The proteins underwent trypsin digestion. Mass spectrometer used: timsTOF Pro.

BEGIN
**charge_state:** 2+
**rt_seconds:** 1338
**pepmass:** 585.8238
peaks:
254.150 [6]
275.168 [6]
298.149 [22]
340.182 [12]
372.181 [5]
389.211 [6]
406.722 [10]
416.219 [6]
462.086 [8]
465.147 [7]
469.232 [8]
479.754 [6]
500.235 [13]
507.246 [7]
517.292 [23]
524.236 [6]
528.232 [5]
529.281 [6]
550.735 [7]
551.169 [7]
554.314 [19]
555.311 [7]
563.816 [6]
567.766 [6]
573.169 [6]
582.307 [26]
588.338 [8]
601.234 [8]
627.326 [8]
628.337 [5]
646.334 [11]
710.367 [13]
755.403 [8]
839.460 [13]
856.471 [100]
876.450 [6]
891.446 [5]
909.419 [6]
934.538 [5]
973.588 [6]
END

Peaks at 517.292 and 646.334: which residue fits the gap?
They sit 129.042 apart, and that matches glutamate (E) (residue mass 129.043).

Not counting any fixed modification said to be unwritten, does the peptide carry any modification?
Negative.

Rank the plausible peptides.
1. WKPIEELQK (prob. 0.95)

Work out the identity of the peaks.
275.168 [y2] | 469.232 [internal PIEE] | 500.235 [internal EELQ] | 517.292 [y4] | 628.337 [y5-H2O] | 646.334 [y5] | 710.367 [internal PIEELQ] | 839.460 [y7-NH3] | 856.471 [y7]